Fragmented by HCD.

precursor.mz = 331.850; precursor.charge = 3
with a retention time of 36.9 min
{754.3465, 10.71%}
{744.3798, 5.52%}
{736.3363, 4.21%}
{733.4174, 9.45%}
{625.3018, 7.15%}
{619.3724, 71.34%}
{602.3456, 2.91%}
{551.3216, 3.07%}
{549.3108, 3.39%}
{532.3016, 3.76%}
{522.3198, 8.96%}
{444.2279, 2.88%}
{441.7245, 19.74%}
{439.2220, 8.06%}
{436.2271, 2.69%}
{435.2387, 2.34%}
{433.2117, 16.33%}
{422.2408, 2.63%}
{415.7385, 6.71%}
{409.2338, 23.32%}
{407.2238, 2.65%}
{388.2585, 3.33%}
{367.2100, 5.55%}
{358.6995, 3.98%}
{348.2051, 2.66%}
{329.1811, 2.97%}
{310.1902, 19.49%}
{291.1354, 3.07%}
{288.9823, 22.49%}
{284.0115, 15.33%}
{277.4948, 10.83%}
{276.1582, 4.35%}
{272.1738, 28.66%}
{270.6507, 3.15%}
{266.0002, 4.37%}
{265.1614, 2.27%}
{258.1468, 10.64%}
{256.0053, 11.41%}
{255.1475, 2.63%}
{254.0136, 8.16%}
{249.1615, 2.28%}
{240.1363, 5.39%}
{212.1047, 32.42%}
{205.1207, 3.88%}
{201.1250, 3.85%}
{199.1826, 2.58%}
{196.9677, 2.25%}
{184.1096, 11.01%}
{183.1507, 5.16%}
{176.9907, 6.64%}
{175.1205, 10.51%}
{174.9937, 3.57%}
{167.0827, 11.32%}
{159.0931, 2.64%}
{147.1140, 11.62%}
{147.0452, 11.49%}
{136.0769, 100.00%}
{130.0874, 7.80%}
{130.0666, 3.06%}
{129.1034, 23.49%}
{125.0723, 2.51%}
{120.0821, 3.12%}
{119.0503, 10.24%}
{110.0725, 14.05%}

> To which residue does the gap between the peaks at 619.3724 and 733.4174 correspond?
The two peaks differ by 114.0450; this matches asparagine (N), residue mass 114.0429.

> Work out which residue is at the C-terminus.
The residue is arginine (R).

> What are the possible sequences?
YPNPLHPR, probability 99%

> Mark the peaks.
175.1205 y1; 272.1738 y2; 409.2338 y3; 205.1207 y3^2; 522.3198 y4; 619.3724 y5; 310.1902 y5^2; 733.4174 y6; 367.2100 y6^2; 415.7385 y7^2; 277.4948 y7^3; 255.1475 y2-NH3; 602.3456 y5-NH3; 358.6995 y6-NH3^2; 407.2238 y7-NH3^2; 184.1096 internal PN-CO; 212.1047 internal PN; 348.2051 internal PLH; 422.2408 internal PNPL; 110.0725 imm(H); 136.0769 imm(Y)